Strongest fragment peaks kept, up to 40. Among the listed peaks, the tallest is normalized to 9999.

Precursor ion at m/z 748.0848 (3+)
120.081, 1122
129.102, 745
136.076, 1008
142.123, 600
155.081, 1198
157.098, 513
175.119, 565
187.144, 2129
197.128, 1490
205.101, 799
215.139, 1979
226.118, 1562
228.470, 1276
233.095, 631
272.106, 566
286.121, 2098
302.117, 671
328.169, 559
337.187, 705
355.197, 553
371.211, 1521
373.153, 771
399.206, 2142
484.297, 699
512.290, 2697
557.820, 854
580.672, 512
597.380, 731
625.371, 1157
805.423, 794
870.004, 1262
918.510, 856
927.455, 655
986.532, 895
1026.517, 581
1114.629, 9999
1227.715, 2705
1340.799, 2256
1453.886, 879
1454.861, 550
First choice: ITMSAPGMILLPVIMERLEK
Probability correct: 0.90
Modifications: none
Molecular formula: C100H176N24O27S3
Precursor error: +1.2 ppm
Backbone bonds with an ion: 8 of 19
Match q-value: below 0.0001
Protein: Sideroflexin-2 (SFXN2, Q96NB2)
Residues: 233-252
Taxon: Homo sapiens
Peaks accounted for: 129.102 is y1-H2O, 155.081 is int PG, 187.144 is a2, 197.128 is b2-H2O, 205.101 is int TM-CO, 215.139 is b2, 226.118 is int APG, 233.095 is int TM, 286.121 is int PGM, 328.169 is b3-H2O, 399.206 is int PGMI, 512.290 is int PGMIL, 557.820 is y9 2+, 625.371 is int PGMILL, 805.423 is y6, 870.004 is y15 2+, 918.510 is y7, 1114.629 is y9, 1227.715 is y10, 1340.799 is y11, 1453.886 is y12

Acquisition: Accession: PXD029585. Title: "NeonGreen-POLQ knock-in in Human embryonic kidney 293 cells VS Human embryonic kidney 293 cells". Source species: Homo sapiens. Sample conditions: strain: HEK-293T; material: nuclear extract; extract: mNeonGreen-Trap immunoprecipitation. enzyme=trypsin. Fragmentation was carried out by HCD, with Orbitrap Exploris 480 as the instrument.